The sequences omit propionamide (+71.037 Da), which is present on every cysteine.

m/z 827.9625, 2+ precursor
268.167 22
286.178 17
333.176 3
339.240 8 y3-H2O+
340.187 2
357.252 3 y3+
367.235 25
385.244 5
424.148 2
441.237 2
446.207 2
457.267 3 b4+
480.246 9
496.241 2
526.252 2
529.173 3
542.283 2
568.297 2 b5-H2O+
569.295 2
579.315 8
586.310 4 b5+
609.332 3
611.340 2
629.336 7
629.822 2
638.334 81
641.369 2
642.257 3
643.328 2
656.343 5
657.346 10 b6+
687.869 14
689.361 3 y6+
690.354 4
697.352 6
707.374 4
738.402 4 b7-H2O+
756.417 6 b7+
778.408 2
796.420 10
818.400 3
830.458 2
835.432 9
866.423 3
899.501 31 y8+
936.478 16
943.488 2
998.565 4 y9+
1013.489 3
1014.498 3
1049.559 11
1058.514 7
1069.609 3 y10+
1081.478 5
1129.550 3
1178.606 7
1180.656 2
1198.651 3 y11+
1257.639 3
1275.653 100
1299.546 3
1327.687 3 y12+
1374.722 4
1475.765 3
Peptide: TLLEEAVPLSCALPK [high, 99%]
Modified residues: only the fixed ones; Monoisotopic mass: 1653.9011 Da; Cleavages seen: 7 of 14; Precursor neutral mass: 1653.910 Da

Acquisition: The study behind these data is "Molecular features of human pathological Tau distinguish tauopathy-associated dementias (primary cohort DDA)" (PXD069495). organism=Homo sapiens. Sample details: material: cerebral cortex; clinical group: chronic traumatic encephalopathy; extract: sarkosyl-insoluble fraction. The proteins underwent trypsin digestion. Spectra were acquired on timsTOF Pro.